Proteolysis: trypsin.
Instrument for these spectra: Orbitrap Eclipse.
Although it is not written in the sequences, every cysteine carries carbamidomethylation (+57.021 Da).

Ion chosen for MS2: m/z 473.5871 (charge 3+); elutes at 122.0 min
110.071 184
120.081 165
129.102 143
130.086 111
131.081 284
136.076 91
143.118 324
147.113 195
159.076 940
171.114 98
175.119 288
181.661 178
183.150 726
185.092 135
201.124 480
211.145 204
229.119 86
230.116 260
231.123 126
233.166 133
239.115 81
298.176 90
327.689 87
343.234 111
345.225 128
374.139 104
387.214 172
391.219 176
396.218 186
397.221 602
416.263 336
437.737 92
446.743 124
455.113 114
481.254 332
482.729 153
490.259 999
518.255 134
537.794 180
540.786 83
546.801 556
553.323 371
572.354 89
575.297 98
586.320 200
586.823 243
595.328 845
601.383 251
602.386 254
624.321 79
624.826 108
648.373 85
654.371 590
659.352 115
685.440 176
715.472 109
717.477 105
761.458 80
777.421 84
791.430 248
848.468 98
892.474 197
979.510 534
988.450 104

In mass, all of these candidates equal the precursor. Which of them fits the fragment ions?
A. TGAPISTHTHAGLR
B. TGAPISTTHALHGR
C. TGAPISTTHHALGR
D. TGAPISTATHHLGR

TGAPISTHTHAGLR (A).

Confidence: near certain
Marked peaks: 110.071 [H immonium] | 131.081 [a_2] | 143.118 [internal GL-CO] | 159.076 [b_2] | 171.114 [internal GL] | 175.119 [y_1] | 183.150 [internal PI-CO] | 201.124 [internal IS] | 211.145 [internal PI] | 230.116 [b_3] | 239.115 [internal TH] | 298.176 [internal PIS] | 327.689 [y_6^2] | 345.225 [y_3] | 387.214 [y_7-H2O^2] | 396.218 [y_7^2] | 397.221 [y_11^3] | 416.263 [y_4] | 437.737 [y_8-H2O^2] | 446.743 [y_8^2] | 481.254 [y_9-H2O^2] | 490.259 [y_9^2] | 537.794 [y_10-H2O^2] | 546.801 [y_10^2] | 553.323 [y_5] | 586.320 [y_11-H2O^2] | 586.823 [y_11-H2O^2 M+1] | 595.328 [y_11^2] | 654.371 [y_6] | 659.352 [y_13^2] | 791.430 [y_7] | 892.474 [y_8] | 979.510 [y_9]